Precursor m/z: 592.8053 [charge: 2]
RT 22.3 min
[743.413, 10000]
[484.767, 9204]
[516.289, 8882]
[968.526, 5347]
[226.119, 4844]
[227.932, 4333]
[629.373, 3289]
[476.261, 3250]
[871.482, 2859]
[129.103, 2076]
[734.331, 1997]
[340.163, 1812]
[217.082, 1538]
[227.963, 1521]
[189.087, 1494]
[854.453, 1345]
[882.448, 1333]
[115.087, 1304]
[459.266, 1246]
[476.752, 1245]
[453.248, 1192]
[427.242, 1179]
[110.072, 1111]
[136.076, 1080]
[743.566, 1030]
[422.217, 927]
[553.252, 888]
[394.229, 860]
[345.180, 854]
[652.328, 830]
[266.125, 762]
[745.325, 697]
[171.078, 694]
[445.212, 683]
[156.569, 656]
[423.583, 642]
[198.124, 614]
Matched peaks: a2 189.087, internal-PQ-28 198.124, b2 217.082, internal-PQ 226.119, internal-PQN 340.163, internal-PQNL 453.248, y5 459.266, y10^2+ 484.767, y6 516.289, y7 629.373, y8 743.413, y9-17 854.453, y9 871.482, y10 968.526
Proposed sequence: SEPQNLGGVAGR (very strong, 99%)
Modifications: none | Theoretical neutral mass: 1183.5945 Da | Precursor error: +1.3 ppm | Explained intensity: 64% | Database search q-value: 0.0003 | Residues whose order the peaks leave open: S1-E2, G8-R12
Further peaks fit a co-eluting peptide: HQGVMVGM[Oxidation]GQKDSYVGDEAQSK, 4+, precursor 592.52. Ions: b2 266.125, b4 422.217, b5 553.252, b6 652.328, y7 734.331

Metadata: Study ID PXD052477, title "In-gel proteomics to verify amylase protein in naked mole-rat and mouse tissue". The study covers Mus musculus and Heterocephalus glaber. Sample details: extract: in-gel tryptic digest. The proteins were cleaved with trypsin. Instrument used: Orbitrap Exploris 480. Fragmentation used: HCD.